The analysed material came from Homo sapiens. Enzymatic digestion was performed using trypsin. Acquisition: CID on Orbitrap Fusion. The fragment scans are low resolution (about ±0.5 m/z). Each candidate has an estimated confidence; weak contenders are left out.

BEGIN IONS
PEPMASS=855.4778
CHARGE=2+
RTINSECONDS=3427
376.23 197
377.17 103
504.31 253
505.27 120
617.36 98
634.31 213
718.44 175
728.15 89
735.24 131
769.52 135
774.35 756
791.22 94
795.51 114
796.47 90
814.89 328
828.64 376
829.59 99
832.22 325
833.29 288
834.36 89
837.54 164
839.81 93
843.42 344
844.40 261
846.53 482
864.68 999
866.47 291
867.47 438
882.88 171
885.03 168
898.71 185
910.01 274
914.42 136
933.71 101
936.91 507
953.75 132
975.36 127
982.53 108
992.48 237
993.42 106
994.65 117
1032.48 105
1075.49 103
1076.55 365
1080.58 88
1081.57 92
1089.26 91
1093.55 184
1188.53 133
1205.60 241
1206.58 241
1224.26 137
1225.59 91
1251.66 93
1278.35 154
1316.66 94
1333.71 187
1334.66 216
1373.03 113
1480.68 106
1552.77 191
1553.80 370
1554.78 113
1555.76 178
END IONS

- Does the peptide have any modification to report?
  Yes - a TMT 6/10/11-plex tag on the N-terminus and a TMT 6/10/11-plex tag on K10.

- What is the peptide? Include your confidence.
  1. (tmt)-FQETEQTIQK(tmt) (0.99)

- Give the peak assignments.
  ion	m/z
y1	376.23
y2	504.31
y3	617.36
y4	718.44
y7	1076.55
y8	1205.60
y9	1333.71
b1	377.17
b2	505.27
b3	634.31
b4	735.24
b6	992.48
b7	1093.55
b8	1206.58
b9	1334.66
b7-H2O	1075.49
b6-NH3 or y6	975.36
b8-H2O or y8-NH3	1188.53
b9-H2O or y9-NH3	1316.66
b6+i	993.42

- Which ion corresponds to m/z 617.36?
  m/z 617.36 represents y3, namely the last 3 residues (IQK), charge 1+.

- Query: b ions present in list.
  b1, b2, b3, b4, b6, b7, b8 and b9.

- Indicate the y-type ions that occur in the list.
  y1, y2, y3, y4, y7, y8 and y9.

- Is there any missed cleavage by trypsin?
  There are none.